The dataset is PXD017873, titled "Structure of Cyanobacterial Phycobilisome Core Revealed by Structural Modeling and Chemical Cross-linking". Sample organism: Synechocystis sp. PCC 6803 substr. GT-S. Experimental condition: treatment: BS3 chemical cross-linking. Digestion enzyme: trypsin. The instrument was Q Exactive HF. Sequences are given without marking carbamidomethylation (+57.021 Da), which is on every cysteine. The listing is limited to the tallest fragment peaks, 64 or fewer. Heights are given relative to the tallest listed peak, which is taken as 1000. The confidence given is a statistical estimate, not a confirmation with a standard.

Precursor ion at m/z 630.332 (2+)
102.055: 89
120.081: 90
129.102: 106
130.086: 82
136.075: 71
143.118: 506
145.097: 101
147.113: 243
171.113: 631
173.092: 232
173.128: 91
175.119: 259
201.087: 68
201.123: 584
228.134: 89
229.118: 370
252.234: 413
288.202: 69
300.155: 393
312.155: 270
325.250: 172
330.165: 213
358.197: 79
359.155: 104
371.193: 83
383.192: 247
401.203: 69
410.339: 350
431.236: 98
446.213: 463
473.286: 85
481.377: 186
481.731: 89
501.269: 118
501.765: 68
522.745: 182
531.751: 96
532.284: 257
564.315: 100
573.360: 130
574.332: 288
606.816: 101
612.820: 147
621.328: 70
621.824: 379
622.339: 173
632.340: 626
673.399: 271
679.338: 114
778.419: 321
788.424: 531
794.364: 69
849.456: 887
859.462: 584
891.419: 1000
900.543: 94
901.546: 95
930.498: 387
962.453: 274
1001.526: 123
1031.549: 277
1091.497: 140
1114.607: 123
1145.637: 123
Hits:
1) DLTAADVTNAIR, very strong
Calculated mass: 1258.6517 Da; Source protein: Cation or drug efflux system protein (slr0369, Q55584); Location: 207-218; Protein's organism: Synechocystis sp.; Residues the ladder does not order: D1-L2, N9-A10
Ion assignments:
102.055: 89 [unknown]
120.081: 90 [unknown]
129.102: 106 [unknown]
130.086: 82 [unknown]
136.075: 71 [unknown]
143.118: 506 [unknown]
145.097: 101 [unknown]
147.113: 243 [unknown]
171.113: 631 [unknown]
173.092: 232 [unknown]
173.128: 91 [unknown]
175.119: 259 [y1]
201.087: 68 [unknown]
201.123: 584 [a2]
228.134: 89 [unknown]
229.118: 370 [b2]
252.234: 413 [unknown]
288.202: 69 [y2]
300.155: 393 [unknown]
312.155: 270 [b3-H2O]
325.250: 172 [unknown]
330.165: 213 [b3]
358.197: 79 [unknown]
359.155: 104 [TAAD internal]
371.193: 83 [unknown]
383.192: 247 [b4-H2O]
401.203: 69 [b4]
410.339: 350 [unknown]
431.236: 98 [unknown]
446.213: 463 [unknown]
473.286: 85 [y4]
481.377: 186 [unknown]
481.731: 89 [unknown]
501.269: 118 [unknown]
501.765: 68 [unknown]
522.745: 182 [unknown]
531.751: 96 [unknown]
532.284: 257 [unknown]
564.315: 100 [unknown]
573.360: 130 [unknown]
574.332: 288 [y5]
606.816: 101 [unknown]
612.820: 147 [unknown]
621.328: 70 [prec-H2O^2]
621.824: 379 [prec-NH3^2]
622.339: 173 [unknown]
632.340: 626 [unknown]
673.399: 271 [y6]
679.338: 114 [unknown]
778.419: 321 [unknown]
788.424: 531 [y7]
794.364: 69 [unknown]
849.456: 887 [unknown]
859.462: 584 [y8]
891.419: 1000 [unknown]
900.543: 94 [unknown]
901.546: 95 [unknown]
930.498: 387 [y9]
962.453: 274 [unknown]
1001.526: 123 [unknown]
1031.549: 277 [y10]
1091.497: 140 [unknown]
1114.607: 123 [unknown]
1145.637: 123 [unknown]